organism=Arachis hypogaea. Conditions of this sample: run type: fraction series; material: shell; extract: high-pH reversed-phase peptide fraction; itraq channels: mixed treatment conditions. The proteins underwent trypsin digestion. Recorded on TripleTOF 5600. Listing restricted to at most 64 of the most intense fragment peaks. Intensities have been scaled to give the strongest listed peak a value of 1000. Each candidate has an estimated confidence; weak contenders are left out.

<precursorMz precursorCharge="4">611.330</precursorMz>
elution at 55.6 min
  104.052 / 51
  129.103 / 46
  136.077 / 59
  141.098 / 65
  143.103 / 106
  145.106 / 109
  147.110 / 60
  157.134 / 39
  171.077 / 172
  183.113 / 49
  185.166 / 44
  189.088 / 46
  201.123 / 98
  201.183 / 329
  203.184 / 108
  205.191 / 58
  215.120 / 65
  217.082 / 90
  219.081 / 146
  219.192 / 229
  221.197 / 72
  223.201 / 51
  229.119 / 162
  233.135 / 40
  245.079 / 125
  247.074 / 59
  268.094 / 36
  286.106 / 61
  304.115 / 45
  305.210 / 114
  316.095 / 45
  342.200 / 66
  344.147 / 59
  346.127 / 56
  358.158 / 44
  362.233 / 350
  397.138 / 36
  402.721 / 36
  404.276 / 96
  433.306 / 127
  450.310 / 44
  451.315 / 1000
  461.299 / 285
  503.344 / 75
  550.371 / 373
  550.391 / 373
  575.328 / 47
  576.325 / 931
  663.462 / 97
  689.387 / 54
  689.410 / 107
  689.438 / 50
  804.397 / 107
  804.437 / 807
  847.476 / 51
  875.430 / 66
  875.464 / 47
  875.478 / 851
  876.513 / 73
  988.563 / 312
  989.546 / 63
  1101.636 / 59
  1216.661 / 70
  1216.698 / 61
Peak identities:
y(1) +K[iTRAQ8plex] 451.32
y(2) +V 550.39
y(3) +L 663.46
b(1) +[iTRAQ8plex]-G 362.23
b(2) +V 461.30
b(3) +D 576.33
b(4) +L 689.41
b(5) +D 804.44
b(6) +A 875.48
b(7) +L 988.56
b(8) +L 1101.64
b(9) +D 1216.66
a(2) 433.31
a(6) 847.48
internal-ST-H2O 171.08
internal-ST 189.09
internal-DL-CO 201.12
internal-TD 217.08
internal-DL 229.12
internal-DM 247.07
internal-STD 304.12
internal-LLD 342.20
internal-DEL 358.16
M immonium 104.05
whole tag 305.21
Candidate peptides:
- [iTRAQ8plex]-GVDLDALLDMSTDELVK[iTRAQ8plex]	0.99
PTMs: an iTRAQ 8-plex tag on the N-terminus and an iTRAQ 8-plex tag on K17 | Matched intensity: 66% | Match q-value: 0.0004 | Observed mass: 2441.291 Da